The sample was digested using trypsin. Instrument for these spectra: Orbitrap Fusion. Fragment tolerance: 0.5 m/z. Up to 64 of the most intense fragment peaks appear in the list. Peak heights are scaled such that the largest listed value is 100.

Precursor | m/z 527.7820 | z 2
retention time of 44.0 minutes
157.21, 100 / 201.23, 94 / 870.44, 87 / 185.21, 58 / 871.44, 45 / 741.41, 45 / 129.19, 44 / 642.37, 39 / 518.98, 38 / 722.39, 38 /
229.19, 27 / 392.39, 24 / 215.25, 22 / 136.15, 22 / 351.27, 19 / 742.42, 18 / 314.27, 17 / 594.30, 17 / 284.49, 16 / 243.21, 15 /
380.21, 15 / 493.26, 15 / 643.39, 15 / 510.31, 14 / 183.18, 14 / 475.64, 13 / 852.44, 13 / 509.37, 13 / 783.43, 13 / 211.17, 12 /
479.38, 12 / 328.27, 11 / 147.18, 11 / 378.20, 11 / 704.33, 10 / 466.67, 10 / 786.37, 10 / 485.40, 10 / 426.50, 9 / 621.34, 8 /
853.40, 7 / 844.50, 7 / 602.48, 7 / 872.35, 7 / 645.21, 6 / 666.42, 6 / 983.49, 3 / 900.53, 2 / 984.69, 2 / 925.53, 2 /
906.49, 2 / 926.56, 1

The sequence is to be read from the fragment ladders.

The precursor's neutral mass is 1053.549 Da, given m/z 527.7820 and charge 2+.

y ladder, starting at 19.018 for water plus a proton, read from the C-terminus:
y1 147.18: +128.16 = K/Q
y3 351.27: +204.09 = possibly F + G, or G + M(+15.99)
y4 479.38: +128.11 = K/Q
y5 642.37: +162.99 = Y
y6 741.41: +99.04 = V
y7 870.44: +129.03 = E
y8 983.49: +113.05 = L/I
Gap from the last y ion to MH+: 71.07 = A

With a proton (1.007) as the starting point, the b ladder from the N-terminus reads:
b2 185.21: +184.20 = possibly A + L/I, or P + S
b3 314.27: +129.06 = E
b? 704.33: +390.06 = a gap, left open
The last b ion falls 332.22 short of MH+ minus water, which corresponds to a gap, left open

So far the sequence reads ALEVY(K/Q)[gap 204.09](K/Q), with masses in place of the unread parts. Each L may be isoleucine.

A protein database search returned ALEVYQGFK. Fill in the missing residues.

- GF: calculated 204.090, observed 204.09
Whole peptide: calculated 1053.549 Da, measured 1053.549.

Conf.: 99%
Ions assigned: y1-H2O at 129.19; Imm-Y at 136.15; y1 at 147.18; a2 at 157.21; b2 at 185.21; b3 at 314.27; y3 at 351.27; y4 at 479.38; precursor-H2O^2+ at 518.98; y5 at 642.37; y5 isotope at 643.39; b6 at 704.33; y6 at 741.41; y6 isotope at 742.42; y7-H2O at 852.44; y7 at 870.44; y7 isotope at 871.44; y8 at 983.49; y8 isotope at 984.69